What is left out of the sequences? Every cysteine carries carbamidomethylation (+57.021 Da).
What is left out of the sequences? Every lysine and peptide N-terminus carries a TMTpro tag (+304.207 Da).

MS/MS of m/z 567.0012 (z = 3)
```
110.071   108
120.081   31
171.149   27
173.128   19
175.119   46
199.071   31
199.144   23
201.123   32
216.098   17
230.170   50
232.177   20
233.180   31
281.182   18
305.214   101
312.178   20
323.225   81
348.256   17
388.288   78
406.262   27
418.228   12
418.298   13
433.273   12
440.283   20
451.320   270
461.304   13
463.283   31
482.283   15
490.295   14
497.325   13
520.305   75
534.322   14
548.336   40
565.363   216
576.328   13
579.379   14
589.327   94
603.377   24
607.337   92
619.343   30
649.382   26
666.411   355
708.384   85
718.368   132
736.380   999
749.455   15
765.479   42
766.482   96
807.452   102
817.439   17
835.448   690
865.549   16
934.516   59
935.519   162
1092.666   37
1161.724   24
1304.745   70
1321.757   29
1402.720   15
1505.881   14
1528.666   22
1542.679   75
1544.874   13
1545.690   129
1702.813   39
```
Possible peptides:
1. TGGSEVVVTNK (prob. 99%)
Molecular formula: C61[13C]14H129N15[15N]4O24 | Calculated monoisotopic mass: 1697.9809 Da | Precursor error: +0.5 ppm | Precursor neutral mass: 1697.982 Da | Residues whose order the peaks leave open: none
What each peak is: [(451.320, "y1+"), (565.363, "y2+"), (666.411, "y3+"), (765.479, "y4+"), (1092.666, "y7+"), (406.262, "b1+"), (463.283, "b2+"), (520.305, "b3+"), (607.337, "b4+"), (736.380, "b5+"), (835.448, "b6+"), (934.516, "b7+"), (548.336, "y2-NH3+"), (649.382, "y3-NH3+"), (589.327, "b4-H2O+"), (718.368, "b5-H2O+"), (817.439, "b6-H2O+"), (708.384, "a5+"), (807.452, "a6+"), (171.149, "internal VV-CO"), (173.128, "internal VT-CO"), (199.144, "internal VV"), (201.123, "internal VT"), (216.098, "internal TN"), (305.214, "whole tag")]

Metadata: Organism(s): Rattus norvegicus. The sample: material: hippocampus; time: aged (70 weeks old at start); tmt mix: ethanol gavage and water gavage rats; fraction: 1. Enzyme used for proteolysis: trypsin. Analysis was carried out on Q Exactive HF.